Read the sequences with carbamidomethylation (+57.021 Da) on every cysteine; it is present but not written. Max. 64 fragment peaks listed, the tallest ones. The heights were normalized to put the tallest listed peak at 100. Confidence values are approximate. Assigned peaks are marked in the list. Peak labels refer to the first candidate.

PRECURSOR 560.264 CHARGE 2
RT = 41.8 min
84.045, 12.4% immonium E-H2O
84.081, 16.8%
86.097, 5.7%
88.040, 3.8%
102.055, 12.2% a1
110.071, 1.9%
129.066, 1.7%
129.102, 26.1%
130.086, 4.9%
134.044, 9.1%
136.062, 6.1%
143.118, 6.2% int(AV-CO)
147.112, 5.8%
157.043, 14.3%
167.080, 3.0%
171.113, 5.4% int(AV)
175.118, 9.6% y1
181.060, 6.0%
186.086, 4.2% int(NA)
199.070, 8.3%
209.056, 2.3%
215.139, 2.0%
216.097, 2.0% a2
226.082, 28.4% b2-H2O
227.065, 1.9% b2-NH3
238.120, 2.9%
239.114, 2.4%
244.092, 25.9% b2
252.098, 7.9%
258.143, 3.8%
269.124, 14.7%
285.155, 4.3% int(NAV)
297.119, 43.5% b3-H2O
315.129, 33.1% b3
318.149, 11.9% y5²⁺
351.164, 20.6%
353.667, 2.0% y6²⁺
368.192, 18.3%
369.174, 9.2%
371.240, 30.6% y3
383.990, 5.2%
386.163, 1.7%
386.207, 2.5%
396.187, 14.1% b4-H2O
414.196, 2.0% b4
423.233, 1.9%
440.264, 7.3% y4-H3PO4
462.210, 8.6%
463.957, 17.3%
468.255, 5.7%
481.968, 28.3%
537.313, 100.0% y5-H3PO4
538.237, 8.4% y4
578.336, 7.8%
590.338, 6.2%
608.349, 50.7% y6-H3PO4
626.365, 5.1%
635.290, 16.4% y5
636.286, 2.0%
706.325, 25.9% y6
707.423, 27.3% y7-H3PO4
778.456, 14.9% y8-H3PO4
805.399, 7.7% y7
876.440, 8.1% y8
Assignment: ENAVAPS[+79.9663]PVR (99%)
Modified residues: phosphorylation on S7
Elemental formula: C44H75N14O18P
Calculated mass: 1118.5121 Da
Explained intensity: 64%
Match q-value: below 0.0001
Measured neutral mass: 1118.513 Da
Stretches of unproven order: E1-N2, P8-V9

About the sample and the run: The study covers Macaca mulatta and Rattus norvegicus. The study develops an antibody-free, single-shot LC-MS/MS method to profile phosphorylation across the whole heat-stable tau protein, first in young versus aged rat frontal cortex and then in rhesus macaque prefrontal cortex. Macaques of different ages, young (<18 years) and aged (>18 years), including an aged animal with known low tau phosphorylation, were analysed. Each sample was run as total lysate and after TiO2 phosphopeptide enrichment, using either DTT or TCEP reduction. The sample: material: dorsolateral prefrontal cortex; time: 28.6 years of age; age group: aged; extract: heat-stable fraction, TiO2 phosphopeptide enrichment. The protease here was trypsin. Instrument: Q Exactive.